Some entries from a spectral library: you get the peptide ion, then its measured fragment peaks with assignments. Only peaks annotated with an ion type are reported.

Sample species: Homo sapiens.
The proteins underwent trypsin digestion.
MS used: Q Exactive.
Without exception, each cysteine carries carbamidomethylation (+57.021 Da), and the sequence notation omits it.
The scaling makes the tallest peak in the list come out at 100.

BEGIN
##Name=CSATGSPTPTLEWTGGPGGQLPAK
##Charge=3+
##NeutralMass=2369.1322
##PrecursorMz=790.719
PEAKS
m/z=147.1121 rel=6 assignment=y1
m/z=159.0914 rel=36 assignment=immonium W
m/z=218.1483 rel=3 assignment=y2
m/z=243.1348 rel=2 assignment=int. LE
m/z=248.0677 rel=3 assignment=b2
m/z=288.1328 rel=4 assignment=int. WT
m/z=301.0940 rel=14 assignment=b3-H2O
m/z=315.2022 rel=50 assignment=y3
m/z=319.1068 rel=12 assignment=b3
m/z=340.1601 rel=3 assignment=int. PGGQ
m/z=384.2256 rel=16 assignment=y8 2+
m/z=428.2867 rel=4 assignment=y4
m/z=441.2348 rel=11 assignment=int. PTLE
m/z=546.1948 rel=6 assignment=b6-H2O
m/z=564.2041 rel=4 assignment=b6
m/z=613.3641 rel=4 assignment=y6
m/z=639.3286 rel=5 assignment=int. PTPTLE
m/z=670.3937 rel=3 assignment=y7
m/z=744.2969 rel=20 assignment=b8-H2O
m/z=762.3123 rel=10 assignment=b8
m/z=767.4444 rel=37 assignment=y8
m/z=824.4553 rel=25 assignment=y9
m/z=881.4804 rel=100 assignment=y10
m/z=967.4706 rel=5 assignment=y20-NH3 2+
m/z=982.5229 rel=44 assignment=y11
m/z=1168.6091 rel=13 assignment=y12
m/z=1202.5333 rel=18 assignment=b12
m/z=1297.6412 rel=5 assignment=y13
END
Posterior probability: 99%